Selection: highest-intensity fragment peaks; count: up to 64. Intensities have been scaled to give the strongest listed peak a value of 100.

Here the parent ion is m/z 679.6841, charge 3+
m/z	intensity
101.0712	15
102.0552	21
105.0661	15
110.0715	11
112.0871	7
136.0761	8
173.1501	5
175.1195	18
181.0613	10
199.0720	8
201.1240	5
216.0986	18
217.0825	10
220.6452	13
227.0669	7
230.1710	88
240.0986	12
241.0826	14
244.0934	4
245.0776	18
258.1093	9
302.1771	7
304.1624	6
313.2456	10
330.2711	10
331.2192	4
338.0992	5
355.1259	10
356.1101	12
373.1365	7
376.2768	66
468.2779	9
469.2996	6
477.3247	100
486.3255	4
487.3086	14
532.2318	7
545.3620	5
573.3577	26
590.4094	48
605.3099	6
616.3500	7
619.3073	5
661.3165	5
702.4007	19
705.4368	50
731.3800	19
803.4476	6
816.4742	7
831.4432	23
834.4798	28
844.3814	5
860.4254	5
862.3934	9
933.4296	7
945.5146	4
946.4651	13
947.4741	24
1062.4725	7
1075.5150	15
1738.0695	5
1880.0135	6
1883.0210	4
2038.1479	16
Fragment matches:
376.2768: y1+
477.3247: y2+
590.4094: y3+
705.4368: y4+
834.4798: y5+
216.0986: b2+
573.3577: b3+
702.4007: b4+
831.4432: b5+
946.4651: b6+
1075.5150: b7+
816.4742: y5-H2O+
945.5146: y6-NH3+
199.0720: b2-NH3+
545.3620: a3+
803.4476: a5+
217.0825: internal ED-CO
227.0669: internal ED-H2O
240.0986: internal EQ-H2O
245.0776: internal ED
258.1093: internal EQ
355.1259: internal DEQ-H2O
373.1365: internal DEQ
469.2996: internal K[+229.1629]E-H2O
486.3255: internal QK[+229.1629]
487.3086: internal K[+229.1629]E
616.3500: internal K[+229.1629]EE
731.3800: internal K[+229.1629]EED
101.0712: imm Q
102.0552: imm E
230.1710: whole tag
First choice: SQK[+229.1629]EEDEQEDLTK[+229.1629]
Confidence in the match: near certain, 99%
PTMs: a TMT 6/10/11-plex tag on K3 and a TMT 6/10/11-plex tag on K13 | Chemical formula: C79[13C]8H143N19[15N]2O34 | Monoisotopic mass: 2036.0315 Da | Mass error: -0.5 ppm | Share of listed intensity explained: 71% | Backbone bonds with an ion: 11 of 12 | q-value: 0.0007 | Source protein: SWI/SNF complex subunit SMARCC1 (SMARCC1, Q92922) | Residues: 357-369 | Species: Homo sapiens

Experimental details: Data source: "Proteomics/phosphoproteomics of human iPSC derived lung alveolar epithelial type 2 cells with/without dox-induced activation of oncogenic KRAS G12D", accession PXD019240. The analysed material came from Homo sapiens. Conditions of this sample: strain: iPSC line with NKX2-1 GFP and SFTPC tdTomato reporters; material: iPSC-derived alveolar epithelial type 2 cells; genotype: doxycycline-inducible KRAS G12D in AAVS1; extract: whole proteome; tmt mix: doxycycline vs vehicle. Proteins were proteolysed with trypsin. Instrument: Q Exactive HF-X. Fragment peaks have been charge-reduced to 1+ wherever their charge could be determined.